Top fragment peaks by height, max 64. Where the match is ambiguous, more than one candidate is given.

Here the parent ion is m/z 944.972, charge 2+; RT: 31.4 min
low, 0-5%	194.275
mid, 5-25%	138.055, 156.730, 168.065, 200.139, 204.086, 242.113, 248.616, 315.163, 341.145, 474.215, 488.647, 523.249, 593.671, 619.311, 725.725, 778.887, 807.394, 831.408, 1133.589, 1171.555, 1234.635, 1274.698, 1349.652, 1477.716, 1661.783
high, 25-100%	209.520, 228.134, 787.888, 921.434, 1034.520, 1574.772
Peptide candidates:
- NISPGADTVLNSTTNTGAR, 99%
Modifications: none | Chemical formula: C76H129N25O31 | Calculated monoisotopic mass: 1887.9286 Da | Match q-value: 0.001 | From protein: Galactose-binding domain-containing protein (DD7-1, Q58A40) | Order not fixed by the main ion series: N1-I2, G5-A6, S12-T13, T14-R19
Interpreted peaks: {"a2": 200.139, "b2": 228.134, "SPG internal": 242.113, "b3": 315.163, "PGAD internal": 341.145, "b6-NH3": 523.249, "y6": 619.311, "y16-H2O^2": 778.887, "y16^2": 787.888, "y8": 807.394, "y17^2": 831.408, "y9": 921.434, "y10": 1034.520, "y11": 1133.589, "y12": 1234.635, "y13": 1349.652, "y15": 1477.716, "y16": 1574.772}

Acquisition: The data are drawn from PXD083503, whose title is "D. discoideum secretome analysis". Organism of origin: Dictyostelium discoideum. Cells starved 6 h at 50 million cells/mL in phosphate buffer-sorbitol with CaCl2; supernatant cleared by successive centrifugations and 0.22 µm filtration; proteins identified by ESI-LC-MS/MS on a Q Exactive. Sample details: material: culture supernatant (secretome); treatment: starvation; time: 6 h; medium: phosphate buffer-sorbitol with 100 µM CaCl2. Protein digestion was performed with trypsin. Acquisition instrument: Q Exactive.